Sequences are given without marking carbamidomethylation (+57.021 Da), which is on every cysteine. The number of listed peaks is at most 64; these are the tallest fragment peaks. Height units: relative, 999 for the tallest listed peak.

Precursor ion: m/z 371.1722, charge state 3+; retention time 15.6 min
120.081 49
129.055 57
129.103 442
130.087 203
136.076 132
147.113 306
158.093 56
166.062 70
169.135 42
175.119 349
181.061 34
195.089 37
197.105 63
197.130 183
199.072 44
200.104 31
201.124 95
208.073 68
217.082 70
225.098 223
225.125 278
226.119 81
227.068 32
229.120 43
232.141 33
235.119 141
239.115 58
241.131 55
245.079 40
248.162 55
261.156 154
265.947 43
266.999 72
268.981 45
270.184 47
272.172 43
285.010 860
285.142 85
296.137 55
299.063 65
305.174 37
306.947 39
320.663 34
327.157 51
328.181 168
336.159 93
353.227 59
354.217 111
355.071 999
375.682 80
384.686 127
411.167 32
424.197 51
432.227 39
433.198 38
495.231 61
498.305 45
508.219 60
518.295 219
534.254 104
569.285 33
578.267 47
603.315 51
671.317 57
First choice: VEDPHTGDNK (prob. 99%)
Modifications: none | Calculated mass: 1110.4942 Da | Bond coverage: 7 of 9
Peak identities:
120.081 49 n/a
129.055 57 n/a
129.103 442 y1-H2O
130.087 203 y1-NH3
136.076 132 n/a
147.113 306 y1
158.093 56 n/a
166.062 70 n/a
169.135 42 n/a
175.119 349 n/a
181.061 34 n/a
195.089 37 n/a
197.105 63 n/a
197.130 183 n/a
199.072 44 n/a
200.104 31 n/a
201.124 95 a2
208.073 68 n/a
217.082 70 n/a
225.098 223 n/a
225.125 278 n/a
226.119 81 n/a
227.068 32 n/a
229.120 43 b2
232.141 33 n/a
235.119 141 n/a
239.115 58 n/a
241.131 55 n/a
245.079 40 n/a
248.162 55 n/a
261.156 154 y2
265.947 43 n/a
266.999 72 n/a
268.981 45 n/a
270.184 47 n/a
272.172 43 n/a
285.010 860 n/a
285.142 85 n/a
296.137 55 n/a
299.063 65 n/a
305.174 37 n/a
306.947 39 n/a
320.663 34 n/a
327.157 51 y6-H2O^2
328.181 168 n/a
336.159 93 y6^2
353.227 59 n/a
354.217 111 n/a
355.071 999 n/a
375.682 80 y7-H2O^2
384.686 127 y7^2
411.167 32 n/a
424.197 51 n/a
432.227 39 n/a
433.198 38 y4
495.231 61 n/a
498.305 45 n/a
508.219 60 n/a
518.295 219 n/a
534.254 104 y5
569.285 33 n/a
578.267 47 b5
603.315 51 n/a
671.317 57 y6

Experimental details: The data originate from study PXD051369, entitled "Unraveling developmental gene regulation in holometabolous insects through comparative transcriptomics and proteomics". Taxon: Bombyx mori. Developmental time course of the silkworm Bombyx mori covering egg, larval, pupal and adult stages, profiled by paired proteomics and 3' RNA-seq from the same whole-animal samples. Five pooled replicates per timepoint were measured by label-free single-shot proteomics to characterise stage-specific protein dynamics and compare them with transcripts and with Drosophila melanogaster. Experimental condition: material: whole animal; time: pupa, day 3 post-pupation; stage: pupa. Digestion of the proteins employed trypsin. MS/MS on Orbitrap Exploris 480, fragmentation by HCD.